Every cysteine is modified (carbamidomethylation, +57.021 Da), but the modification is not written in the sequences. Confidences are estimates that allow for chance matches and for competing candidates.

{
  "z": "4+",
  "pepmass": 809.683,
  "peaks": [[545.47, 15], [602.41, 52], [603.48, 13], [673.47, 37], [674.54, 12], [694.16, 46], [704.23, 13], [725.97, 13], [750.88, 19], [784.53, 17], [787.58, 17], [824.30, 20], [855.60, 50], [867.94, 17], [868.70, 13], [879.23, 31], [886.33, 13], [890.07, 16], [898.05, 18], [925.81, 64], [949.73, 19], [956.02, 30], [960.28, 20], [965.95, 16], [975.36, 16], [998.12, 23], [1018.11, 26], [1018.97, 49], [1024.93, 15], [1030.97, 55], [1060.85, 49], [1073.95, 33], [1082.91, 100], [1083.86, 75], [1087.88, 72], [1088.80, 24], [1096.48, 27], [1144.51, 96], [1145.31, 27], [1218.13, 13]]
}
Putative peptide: KTYPEITLVAGNVATAEATKDLFEAGADIVK
Posterior probability: 99%
Chemical formula: C145H235N35O48; Monoisotopic mass: 3234.7024 Da; Share of listed intensity explained: 49%; Cleavages seen: 13 of 30; Protein match: Inosine-5'-monophosphate dehydrogenase (guaB, P65169); Taxon: Staphylococcus aureus; Order taken from the database: K1-V9, G11-N12, T15-A18, T19-D21, A27-D28, I29-K31
Assigned peaks:
1144.51 → b22++
1087.88 → b21++
925.81 → y18++
602.41 → y6
1060.85 → y21++
694.16 → b13++
673.47 → y7
1096.48 → y22++
960.28 → b28+++
949.73 → y9
898.05 → b26+++
784.53 → y8-H2O
890.07 → y17++
975.36 → y19++
965.95 → b19++ or y19-H2O++
545.47 → y5
603.48 → y6 iso1
1218.13 → b23++
704.23 → y13++
674.54 → y7 iso1

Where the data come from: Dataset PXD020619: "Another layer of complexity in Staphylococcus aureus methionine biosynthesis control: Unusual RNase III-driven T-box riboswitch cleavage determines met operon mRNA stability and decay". The sample was obtained from Staphylococcus aureus subsp. aureus str. Newman. Experimental condition: strain: Newman; material: cells; medium: chemically defined medium without methionine; treatment: methionine addition after methionine deprivation; dose: 10 mM methionine. The digest was prepared with trypsin. Fragment tolerance: 0.5 m/z.